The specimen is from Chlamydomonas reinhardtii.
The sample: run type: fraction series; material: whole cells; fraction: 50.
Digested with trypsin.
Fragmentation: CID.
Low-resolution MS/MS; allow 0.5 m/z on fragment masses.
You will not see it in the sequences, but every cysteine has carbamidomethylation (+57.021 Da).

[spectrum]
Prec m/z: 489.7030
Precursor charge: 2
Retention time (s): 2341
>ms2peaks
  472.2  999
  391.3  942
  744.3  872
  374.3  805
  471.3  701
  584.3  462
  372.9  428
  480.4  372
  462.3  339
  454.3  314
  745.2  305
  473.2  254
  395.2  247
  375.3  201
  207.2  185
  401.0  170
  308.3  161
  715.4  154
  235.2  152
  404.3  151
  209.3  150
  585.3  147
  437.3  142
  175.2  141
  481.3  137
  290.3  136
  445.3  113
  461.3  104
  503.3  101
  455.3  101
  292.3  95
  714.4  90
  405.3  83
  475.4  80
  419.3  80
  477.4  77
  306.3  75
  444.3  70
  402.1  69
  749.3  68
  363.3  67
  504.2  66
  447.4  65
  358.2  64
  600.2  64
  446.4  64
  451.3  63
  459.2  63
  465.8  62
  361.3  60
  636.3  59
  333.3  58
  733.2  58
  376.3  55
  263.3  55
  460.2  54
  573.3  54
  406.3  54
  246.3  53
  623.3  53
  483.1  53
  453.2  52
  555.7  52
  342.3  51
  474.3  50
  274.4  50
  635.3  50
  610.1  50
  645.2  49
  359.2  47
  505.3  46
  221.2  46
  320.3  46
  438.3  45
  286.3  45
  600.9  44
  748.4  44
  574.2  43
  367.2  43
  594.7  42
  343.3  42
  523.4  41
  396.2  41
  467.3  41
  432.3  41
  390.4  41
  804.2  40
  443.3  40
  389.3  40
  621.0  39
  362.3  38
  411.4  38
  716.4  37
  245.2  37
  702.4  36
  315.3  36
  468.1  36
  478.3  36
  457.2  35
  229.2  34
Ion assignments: y1+ +R (175.2), y2+ +M (306.3), y3+ +M (437.3), y4+ +F (584.3), y5+ +C (744.3), y5++ (372.9), y6++ +Y (454.3), b2+ +AY (235.2), b3+ +C (395.2), y3-H2O+ (419.3), a2+ (207.2), a3+ (367.2), b3+ M+1 (396.2), y3+ M+1 (438.3), y4+ M+1 (585.3), y5+ M+1 (745.2)
Call: AYCFMMR, 99%
Bonds covered: 6 of 6
From protein: Uncharacterized protein (CHLRE_08g365692v5, A0A2K3DGU2)
Location: 97-103
Neutral mass: 977.391 Da
Stretches of unproven order: none